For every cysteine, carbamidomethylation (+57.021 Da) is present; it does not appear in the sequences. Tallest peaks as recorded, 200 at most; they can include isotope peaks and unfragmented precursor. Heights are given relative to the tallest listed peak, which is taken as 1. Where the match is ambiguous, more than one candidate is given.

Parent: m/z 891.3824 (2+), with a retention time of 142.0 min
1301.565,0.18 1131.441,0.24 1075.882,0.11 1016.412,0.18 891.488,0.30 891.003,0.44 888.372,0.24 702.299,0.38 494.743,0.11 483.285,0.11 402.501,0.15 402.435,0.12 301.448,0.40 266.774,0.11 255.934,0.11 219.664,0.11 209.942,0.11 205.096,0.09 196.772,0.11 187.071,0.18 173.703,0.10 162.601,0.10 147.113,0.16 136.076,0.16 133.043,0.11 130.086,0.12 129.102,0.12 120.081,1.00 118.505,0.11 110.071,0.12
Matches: {"EGFFGLDQADYFGCR": "high"}
Molecular formula: C80H108N20O25S | Monoisotopic mass: 1780.7515 Da | Precursor mass error: -0.7 ppm | Matched intensity: 47% | Bond coverage: 6 of 14 | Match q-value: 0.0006 | Observed mass: 1780.750 Da | Residues the ladder does not order: E1-G2, G5-L6, A9-D10, Y11-R15
Interpreted peaks: 120.081 -> imm(F); 133.043 -> imm(C(cam)); 136.076 -> imm(Y); 187.071 -> b2; 205.096 -> GF internal; 702.299 -> y5; 888.372 -> y7; 1016.412 -> y8; 1131.441 -> y9; 1301.565 -> y11

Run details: This sample is of Sus scrofa domesticus origin. The protease here was trypsin. Acquisition details: instrument Q Exactive HF, fragmentation HCD.